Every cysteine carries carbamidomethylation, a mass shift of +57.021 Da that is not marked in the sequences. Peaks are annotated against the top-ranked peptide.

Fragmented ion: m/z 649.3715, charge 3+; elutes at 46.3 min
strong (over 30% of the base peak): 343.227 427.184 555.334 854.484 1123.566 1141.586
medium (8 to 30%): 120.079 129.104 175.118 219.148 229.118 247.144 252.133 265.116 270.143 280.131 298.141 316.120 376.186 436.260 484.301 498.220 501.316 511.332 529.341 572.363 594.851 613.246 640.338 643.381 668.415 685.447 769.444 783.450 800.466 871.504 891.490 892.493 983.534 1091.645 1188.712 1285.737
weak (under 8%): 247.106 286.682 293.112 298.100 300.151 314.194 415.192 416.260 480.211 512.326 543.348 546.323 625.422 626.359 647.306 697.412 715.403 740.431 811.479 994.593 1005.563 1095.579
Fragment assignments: y5+ (543.348), y7+ +PE (769.444), y9+ +PK (994.593), y10+ +P (1091.645), y10++ (546.323), y11++ +P (594.851), y12++ +P (643.381), b2+ +FV (247.144), b3+ +E (376.186), b17-H2O++ (891.490), a2+ (219.148), immonium F (120.079)
Proposed peptide: FVEIATPPPPKPEPVVTK - 0.90
Molecular formula: C93H148N20O25 | Theoretical neutral mass: 1945.0925 Da | Precursor error: +0.1 ppm | Explained intensity: 15% | Cleavages seen: 8 of 17 | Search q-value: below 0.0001 | Protein: Keratin, type I cytoskeletal 19-like (LOC109047303, A0A8C2CX00) | Position in protein: 398-415

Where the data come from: The sample was prepared from Cyprinus carpio. Experimental condition: material: skin mucus; treatment: Ichthyophthirius multifiliis exposure by cohabitation; time: 9 days post-exposure; group: exposed 9 days. Peptides were generated by digestion with trypsin. The spectra were recorded on TripleTOF 5600.